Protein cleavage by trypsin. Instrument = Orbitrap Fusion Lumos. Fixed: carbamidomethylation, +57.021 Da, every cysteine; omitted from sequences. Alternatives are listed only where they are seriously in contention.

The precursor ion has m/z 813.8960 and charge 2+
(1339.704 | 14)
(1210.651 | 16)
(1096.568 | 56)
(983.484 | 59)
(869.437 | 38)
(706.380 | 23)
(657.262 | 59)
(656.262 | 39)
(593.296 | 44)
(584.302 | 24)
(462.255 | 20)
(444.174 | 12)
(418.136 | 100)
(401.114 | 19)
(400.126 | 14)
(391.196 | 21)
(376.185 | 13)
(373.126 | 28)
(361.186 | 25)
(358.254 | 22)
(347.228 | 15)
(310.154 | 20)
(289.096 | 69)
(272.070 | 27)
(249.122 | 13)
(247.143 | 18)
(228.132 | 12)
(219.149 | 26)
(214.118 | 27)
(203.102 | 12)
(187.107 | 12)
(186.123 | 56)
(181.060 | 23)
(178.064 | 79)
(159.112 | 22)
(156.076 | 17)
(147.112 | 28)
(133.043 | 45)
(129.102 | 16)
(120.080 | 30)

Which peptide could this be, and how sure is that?
CQELLNYIMDTVK
Confidence in the match: 99%

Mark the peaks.
418.136 [b3]; 289.096 [b2]; 983.484 [y8]; 1096.568 [y9]; 133.043 [a1]; 593.296 [y5]; 869.437 [y7]; 147.112 [y1]; 272.070 [b2-NH3]; 706.380 [y6]; 391.196 [int(LNY)]; 462.255 [y4]; 401.114 [b3-NH3]; 129.102 [y1-H2O]; 347.228 [y3]; 400.126 [b3-H2O]; 228.132 [int(LN)]

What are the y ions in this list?
y1, y3, y4, y5, y6, y7, y8 and y9.

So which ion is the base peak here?
The peak at m/z 418.136 is b3: the first 3 residues (CQE), charge 1+.

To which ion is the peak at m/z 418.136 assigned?
It is b3 at m/z 418.136: the first 3 residues (CQE), charge 1+.

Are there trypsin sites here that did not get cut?
No site was missed.